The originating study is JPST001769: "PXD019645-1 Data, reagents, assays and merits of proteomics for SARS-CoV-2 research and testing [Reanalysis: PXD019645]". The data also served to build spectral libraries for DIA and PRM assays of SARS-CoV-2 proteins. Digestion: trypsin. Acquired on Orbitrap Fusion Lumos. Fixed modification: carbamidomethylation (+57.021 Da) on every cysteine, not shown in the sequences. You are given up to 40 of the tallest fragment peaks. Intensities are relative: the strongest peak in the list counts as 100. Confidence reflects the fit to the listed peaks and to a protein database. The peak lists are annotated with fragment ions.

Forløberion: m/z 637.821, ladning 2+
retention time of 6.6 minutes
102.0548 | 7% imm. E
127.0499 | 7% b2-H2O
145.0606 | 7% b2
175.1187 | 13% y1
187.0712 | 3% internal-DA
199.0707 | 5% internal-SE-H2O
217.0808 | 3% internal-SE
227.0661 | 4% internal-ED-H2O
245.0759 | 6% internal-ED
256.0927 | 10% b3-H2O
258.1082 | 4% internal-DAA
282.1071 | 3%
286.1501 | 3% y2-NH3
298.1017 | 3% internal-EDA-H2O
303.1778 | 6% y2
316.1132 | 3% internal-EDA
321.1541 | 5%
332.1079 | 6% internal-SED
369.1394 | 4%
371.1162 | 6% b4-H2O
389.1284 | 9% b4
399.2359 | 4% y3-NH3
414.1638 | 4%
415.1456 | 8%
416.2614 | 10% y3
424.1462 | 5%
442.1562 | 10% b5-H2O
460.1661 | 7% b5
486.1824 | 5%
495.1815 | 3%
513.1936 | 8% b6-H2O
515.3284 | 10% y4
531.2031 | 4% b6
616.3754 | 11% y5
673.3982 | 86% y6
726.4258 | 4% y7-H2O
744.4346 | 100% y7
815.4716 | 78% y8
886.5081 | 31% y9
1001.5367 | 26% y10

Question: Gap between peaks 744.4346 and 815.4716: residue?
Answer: Peak-to-peak difference 71.0370; matches alanine (A), residue mass 71.0371.

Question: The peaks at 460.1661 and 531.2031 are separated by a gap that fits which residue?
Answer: A residue mass of 71.0371, that of alanine (A), matches the observed gap of 71.0370.

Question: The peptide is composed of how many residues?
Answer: It has 13 residues.

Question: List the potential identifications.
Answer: GSEDAAAGTVLQR
Posterior probability: 99%

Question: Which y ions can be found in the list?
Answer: y1, y2, y3, y4, y5, y6, y7, y8, y9 and y10.

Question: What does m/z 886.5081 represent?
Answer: m/z 886.5081 is y9: the last 9 residues (AAAGTVLQR), charge 1+.

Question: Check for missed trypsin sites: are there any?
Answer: Zero missed sites.